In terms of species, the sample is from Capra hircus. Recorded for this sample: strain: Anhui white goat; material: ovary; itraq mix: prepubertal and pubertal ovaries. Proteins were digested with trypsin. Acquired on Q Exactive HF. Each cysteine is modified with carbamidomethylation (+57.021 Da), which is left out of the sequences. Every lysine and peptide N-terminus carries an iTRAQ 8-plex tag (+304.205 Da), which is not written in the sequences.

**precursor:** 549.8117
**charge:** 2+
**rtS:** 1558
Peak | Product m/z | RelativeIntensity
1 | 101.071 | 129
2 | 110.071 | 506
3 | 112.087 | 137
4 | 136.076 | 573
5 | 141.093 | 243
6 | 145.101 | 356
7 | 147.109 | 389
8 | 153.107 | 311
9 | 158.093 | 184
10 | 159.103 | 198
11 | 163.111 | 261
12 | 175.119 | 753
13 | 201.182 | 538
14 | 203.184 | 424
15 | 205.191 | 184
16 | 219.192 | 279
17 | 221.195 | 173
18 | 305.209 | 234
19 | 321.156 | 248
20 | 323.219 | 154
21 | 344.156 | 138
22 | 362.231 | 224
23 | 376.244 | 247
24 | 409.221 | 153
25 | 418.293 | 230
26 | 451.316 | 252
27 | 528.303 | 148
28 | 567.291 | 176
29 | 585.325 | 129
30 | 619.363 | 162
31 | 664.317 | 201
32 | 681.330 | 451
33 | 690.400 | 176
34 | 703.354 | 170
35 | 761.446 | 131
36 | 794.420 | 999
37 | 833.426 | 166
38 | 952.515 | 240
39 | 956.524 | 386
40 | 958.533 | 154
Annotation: 112.087 [imm R-NH3] | 136.076 [imm Y] | 158.093 [y1-NH3] | 175.119 [y1] | 321.156 [y2-NH3] | 344.156 [internal NSAA] | 409.221 [y3] | 418.293 [b1] | 567.291 [y5] | 619.363 [b3] | 664.317 [y6-NH3] | 681.330 [y6] | 690.400 [b4] | 761.446 [b5]
Call: INSAAYR, probability 0.99
Formula: C41[13C]7H79N14[15N]O14; Monoisotopic mass: 1097.6136 Da; Share of listed intensity explained: 33%; Bonds covered: 6 of 6; Measured neutral mass: 1097.609 Da; Stretches of unproven order: none